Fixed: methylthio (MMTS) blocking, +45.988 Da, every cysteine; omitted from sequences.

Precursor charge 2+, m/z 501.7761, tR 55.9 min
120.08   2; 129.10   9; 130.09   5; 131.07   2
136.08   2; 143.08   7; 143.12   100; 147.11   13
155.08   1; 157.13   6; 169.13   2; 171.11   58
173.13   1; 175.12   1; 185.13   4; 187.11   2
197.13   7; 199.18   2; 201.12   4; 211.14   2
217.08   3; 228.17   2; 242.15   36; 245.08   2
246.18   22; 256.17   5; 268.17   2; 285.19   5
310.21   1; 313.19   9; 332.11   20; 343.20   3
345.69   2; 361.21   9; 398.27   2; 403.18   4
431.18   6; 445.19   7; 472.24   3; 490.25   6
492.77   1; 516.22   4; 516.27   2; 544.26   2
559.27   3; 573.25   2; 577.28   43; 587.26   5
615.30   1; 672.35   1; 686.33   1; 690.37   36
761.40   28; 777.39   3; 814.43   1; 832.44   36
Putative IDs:
- GLAAISEDVK - 99%
Molecular formula: C43H75N11O16; Explained intensity: 91%; Bond coverage: 8 of 9; Observed mass: 1001.538 Da
Identified fragments: 129.10 [y_1-H2O] | 130.09 [y_1-NH3] | 143.08 [internal AA] | 143.12 [a_2] | 147.11 [y_1] | 157.13 [internal LA-CO] | 171.11 [b_2] | 173.13 [internal IS-CO] | 185.13 [internal LA] | 201.12 [internal IS] | 217.08 [internal SE] | 228.17 [y_2-H2O] | 242.15 [b_3] | 245.08 [internal ED] | 246.18 [y_2] | 256.17 [internal LAA] | 285.19 [a_4] | 313.19 [b_4] | 332.11 [internal SED] | 343.20 [y_3-H2O] | 345.69 [y_6 2+] | 361.21 [y_3] | 431.18 [internal SEDV] | 445.19 [internal ISED] | 472.24 [y_4-H2O] | 490.25 [y_4] | 492.77 [precursor-H2O 2+] | 559.27 [y_5-H2O] | 577.28 [y_5] | 672.35 [y_6-H2O] | 690.37 [y_6] | 761.40 [y_7] | 814.43 [y_8-H2O] | 832.44 [y_8]

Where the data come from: The sample analysed here came from Marchantia polymorpha. Peptides were produced with trypsin as the protease. For these measurements the instrument was Orbitrap Exploris 480 and fragmentation was done by HCD.